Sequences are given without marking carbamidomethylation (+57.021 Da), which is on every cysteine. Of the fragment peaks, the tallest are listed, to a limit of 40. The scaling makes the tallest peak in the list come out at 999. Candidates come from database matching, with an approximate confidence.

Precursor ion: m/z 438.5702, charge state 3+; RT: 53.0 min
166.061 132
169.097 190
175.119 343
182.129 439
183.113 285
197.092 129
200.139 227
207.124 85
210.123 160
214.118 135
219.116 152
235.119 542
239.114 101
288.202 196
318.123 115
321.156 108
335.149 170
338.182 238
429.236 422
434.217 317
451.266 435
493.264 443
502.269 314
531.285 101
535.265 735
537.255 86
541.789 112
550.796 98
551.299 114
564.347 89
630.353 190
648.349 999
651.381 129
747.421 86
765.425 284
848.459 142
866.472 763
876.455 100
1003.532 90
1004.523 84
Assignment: VNPHTNSLIYR, 99%
Formula: C58H92N18O17
Calculated mass: 1312.6888 Da
Intensity explained: 41%
Bonds covered: 9 of 10
Neutral mass: 1312.689 Da
Residues the ladder does not order: V1-N2
Fragment matches: 866.472 [y7]; 493.264 [y8-H2O++]; 451.266 [y3]; 175.119 [y1]; 502.269 [y8++]; 765.425 [y6]; 338.182 [y2]; 848.459 [y7-H2O]; 214.118 [b2]; 197.092 [b2-NH3]; 651.381 [y5]; 551.299 [y9++ iso1]; 541.789 [y9-H2O++]; 321.156 [y2-NH3]; 550.796 [y9++]; 1003.532 [y8]; 564.347 [y4]; 747.421 [y6-H2O]

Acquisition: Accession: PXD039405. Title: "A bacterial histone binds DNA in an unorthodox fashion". Experimental condition: organism: Bdellovibrio bacteriovorus; material: cells; extract: whole cell extract; method: Q Exactive, HCD, 120 min gradient. Protein cleavage by trypsin. Peptides were fragmented with HCD.